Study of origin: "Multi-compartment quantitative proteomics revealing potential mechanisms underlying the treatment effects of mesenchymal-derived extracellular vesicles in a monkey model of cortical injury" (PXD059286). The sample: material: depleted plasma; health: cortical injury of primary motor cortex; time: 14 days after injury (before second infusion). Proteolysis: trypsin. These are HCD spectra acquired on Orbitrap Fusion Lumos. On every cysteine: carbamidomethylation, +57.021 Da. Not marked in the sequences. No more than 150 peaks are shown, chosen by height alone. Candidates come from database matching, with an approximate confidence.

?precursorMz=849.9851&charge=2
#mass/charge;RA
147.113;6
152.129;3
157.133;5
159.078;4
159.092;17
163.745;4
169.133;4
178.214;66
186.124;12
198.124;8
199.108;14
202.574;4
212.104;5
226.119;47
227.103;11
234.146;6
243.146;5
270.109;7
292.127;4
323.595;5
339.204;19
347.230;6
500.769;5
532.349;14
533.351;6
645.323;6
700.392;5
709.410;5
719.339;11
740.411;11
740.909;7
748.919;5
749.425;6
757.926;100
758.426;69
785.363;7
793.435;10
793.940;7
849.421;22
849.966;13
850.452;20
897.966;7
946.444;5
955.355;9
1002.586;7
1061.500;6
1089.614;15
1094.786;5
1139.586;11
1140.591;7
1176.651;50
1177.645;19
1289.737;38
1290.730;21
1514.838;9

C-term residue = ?
That is lysine (K).

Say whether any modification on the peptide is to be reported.
No, there is none to report.

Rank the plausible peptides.
IAPQLSSEELVSLGKK
How sure: near certain, 99%

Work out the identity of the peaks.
{"757.926": "y14++", "758.426": "y14++ isotope", "1176.651": "y11+", "226.119": "int(PQ)", "1289.737": "y12+", "1290.730": "y12+ isotope", "1177.645": "y11+ isotope", "339.204": "int(PQL)", "1089.614": "y10+", "532.349": "y5+", "186.124": "int(GK)", "793.435": "y15++", "1514.838": "y14+", "198.124": "int(PQ-CO)", "793.940": "y15++ isotope", "1002.586": "y9+", "749.425": "y14-NH3++", "533.351": "y5+ isotope", "147.113": "y1+", "748.919": "y14-H2O++", "709.410": "y13++", "157.133": "a2+", "700.392": "y13-H2O++"}

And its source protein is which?
Afamin (AFM, A0A5F7ZHW4), residues 438 to 453; number of other genes with the same peptide: 1.

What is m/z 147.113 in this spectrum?
The ion observed at m/z 147.113 is y1+. It represents the last residue (K), charge 1+.

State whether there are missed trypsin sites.
The missed-cleavage count is 1, with no cut after K15.